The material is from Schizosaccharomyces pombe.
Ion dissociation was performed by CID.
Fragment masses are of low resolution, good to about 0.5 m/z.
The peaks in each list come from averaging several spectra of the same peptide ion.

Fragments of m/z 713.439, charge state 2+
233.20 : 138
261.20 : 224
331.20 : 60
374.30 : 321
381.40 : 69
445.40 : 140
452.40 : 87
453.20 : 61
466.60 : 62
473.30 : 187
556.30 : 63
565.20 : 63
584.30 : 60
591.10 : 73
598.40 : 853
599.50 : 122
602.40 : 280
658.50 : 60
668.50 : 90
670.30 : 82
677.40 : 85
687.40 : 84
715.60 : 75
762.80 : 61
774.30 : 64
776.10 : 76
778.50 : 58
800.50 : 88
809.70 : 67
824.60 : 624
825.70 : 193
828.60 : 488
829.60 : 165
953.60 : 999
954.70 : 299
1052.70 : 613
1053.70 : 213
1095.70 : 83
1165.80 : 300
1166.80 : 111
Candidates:
  PYLVELLPAVIAK - 0.99
Modified residues: none
Share of listed intensity explained: 86%
From protein: Elongation factor 3 (tef3, O94489)
Residues: 91-103
Explained peaks: {"a2": 233.20, "b2": 261.20, "y3": 331.20, "b3": 374.30, "a4": 445.40, "b4": 473.30, "b5-H2O": 584.30, "y6": 598.40, "y6 M+1": 599.50, "b5": 602.40, "a6": 687.40, "b6": 715.60, "a7": 800.50, "y8": 824.60, "y8 M+1": 825.70, "b7": 828.60, "b7 M+1": 829.60, "y9": 953.60, "y9 M+1": 954.70, "y10": 1052.70, "y10 M+1": 1053.70, "b10": 1095.70, "y11": 1165.80, "y11 M+1": 1166.80}